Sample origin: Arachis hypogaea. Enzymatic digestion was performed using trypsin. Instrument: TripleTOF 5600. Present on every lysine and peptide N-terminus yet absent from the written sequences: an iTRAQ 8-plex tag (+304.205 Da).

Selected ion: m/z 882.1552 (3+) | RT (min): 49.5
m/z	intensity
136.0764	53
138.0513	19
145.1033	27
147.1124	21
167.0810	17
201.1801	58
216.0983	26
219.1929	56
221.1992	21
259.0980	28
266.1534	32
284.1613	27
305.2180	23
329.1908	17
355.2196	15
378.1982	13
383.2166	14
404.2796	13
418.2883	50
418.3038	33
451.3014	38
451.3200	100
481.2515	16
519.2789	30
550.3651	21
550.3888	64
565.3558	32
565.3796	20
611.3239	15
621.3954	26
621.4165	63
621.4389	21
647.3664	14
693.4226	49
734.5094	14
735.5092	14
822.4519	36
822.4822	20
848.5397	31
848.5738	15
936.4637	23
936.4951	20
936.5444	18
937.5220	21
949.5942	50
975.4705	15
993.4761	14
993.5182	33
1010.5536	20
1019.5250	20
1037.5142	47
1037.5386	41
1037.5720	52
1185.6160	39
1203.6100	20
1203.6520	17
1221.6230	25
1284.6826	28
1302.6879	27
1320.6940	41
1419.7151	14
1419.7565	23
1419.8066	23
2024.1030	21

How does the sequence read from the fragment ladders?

At charge 3+, a precursor m/z of 882.1552 gives a neutral mass of 2643.444 Da.

y ladder as read from the C-terminus, with water plus a proton (19.018) as the base:
y1 451.3200: +432.3022 = K(+304.21)
y2 550.3888: +99.0688 = V
y3 621.4165: +71.0277 = A
y4 734.5094: +113.0929 = L/I
y5 848.5397: +114.0303 = N
y6 949.5942: +101.0545 = T
Last y -> MH+ (whole peptide): 1694.86 = a stretch of undetermined residues

The b ions, taken from the N-terminus, build up from a proton (1.007):
b1 418.3038: +417.2965 = L/I with the terminal +304.21
b2 565.3558: +147.0520 = F
b3 693.4226: +128.0668 = Q
b4 822.4519: +129.0293 = E
b5 936.4951: +114.0432 = N
b 1221.6230: +285.1279 = tentatively E + R, or V + W, order unknown
b 1320.6940: +99.0710 = V
b 1419.7565: +99.0625 = V

Joining the ladders at b 1419.7565 and y 949.5942: 276.11 = tentatively E + F, order unknown

What the steps support is LFQEN[285.1279 Da]VV[276.11 Da]TNLAVK; they leave the rest open. Any L could be I.

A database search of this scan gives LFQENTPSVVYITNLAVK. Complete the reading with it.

285.1279: TPS, 285.132 by calculation
276.11: YI, 276.147 by calculation
The peptide's calculated mass is 2643.510 Da.

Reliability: 0.99
Labelled peaks: {"136.08": "Imm-Y", "216.10": "internal NT", "378.20": "internal YIT", "418.30": "b(1)+", "451.32": "y(1)+", "550.39": "y(2)+", "565.36": "b(2)+", "621.42": "y(3)+", "693.42": "b(3)+", "734.51": "y(4)+", "822.45": "b(4)+", "848.54": "y(5)+", "936.50": "b(5)+", "949.59": "y(6)+", "1019.53": "b(6)-H2O+", "1037.57": "b(6)+", "1203.65": "b(8)-H2O+", "1221.62": "b(8)+", "1302.69": "b(9)-H2O+", "1320.69": "b(9)+", "1419.76": "b(10)+", "2024.10": "b(15)+"}